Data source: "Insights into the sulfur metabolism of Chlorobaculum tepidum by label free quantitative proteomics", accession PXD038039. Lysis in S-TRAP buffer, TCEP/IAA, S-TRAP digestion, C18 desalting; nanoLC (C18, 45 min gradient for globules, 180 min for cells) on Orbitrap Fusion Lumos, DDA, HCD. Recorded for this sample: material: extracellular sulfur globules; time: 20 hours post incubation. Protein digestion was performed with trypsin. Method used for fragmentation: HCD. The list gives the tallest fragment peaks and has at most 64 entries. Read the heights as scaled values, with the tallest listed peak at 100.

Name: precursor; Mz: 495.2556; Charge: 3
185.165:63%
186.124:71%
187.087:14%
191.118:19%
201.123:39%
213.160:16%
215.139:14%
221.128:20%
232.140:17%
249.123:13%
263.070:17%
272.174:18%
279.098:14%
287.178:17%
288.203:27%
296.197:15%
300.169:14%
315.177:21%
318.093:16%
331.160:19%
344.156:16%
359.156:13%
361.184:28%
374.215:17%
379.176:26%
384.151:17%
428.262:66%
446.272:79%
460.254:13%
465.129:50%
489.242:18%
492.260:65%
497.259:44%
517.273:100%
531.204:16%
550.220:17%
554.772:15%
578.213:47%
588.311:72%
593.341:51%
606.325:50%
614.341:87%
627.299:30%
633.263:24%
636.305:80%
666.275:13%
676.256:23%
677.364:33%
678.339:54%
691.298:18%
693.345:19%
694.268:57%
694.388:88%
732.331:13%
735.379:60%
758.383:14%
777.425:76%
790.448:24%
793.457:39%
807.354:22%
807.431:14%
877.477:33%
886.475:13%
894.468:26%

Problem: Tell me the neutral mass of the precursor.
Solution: 1482.745 Da, obtained as 3 × (m/z − 1.00728).

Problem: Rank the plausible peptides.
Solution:
* M(ox)DSDLIVTFGGGKK | very strong

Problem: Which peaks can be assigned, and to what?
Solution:
b2	263.07
internal GGGK	300.17
internal DSD	318.09
y5	446.27
b4	465.13
a5	550.22
b5	578.21
y6	593.34
b6-CH4SO	627.30
y7-NH3	677.36
b6	691.30
y7	694.39
y8	793.46

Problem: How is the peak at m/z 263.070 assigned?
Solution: m/z 263.070 = b2; the first 2 residues (MD), charge 1+.

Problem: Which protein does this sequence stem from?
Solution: Osmotically inducible protein C (CT0949, Q8KDU5), residues 1 to 14.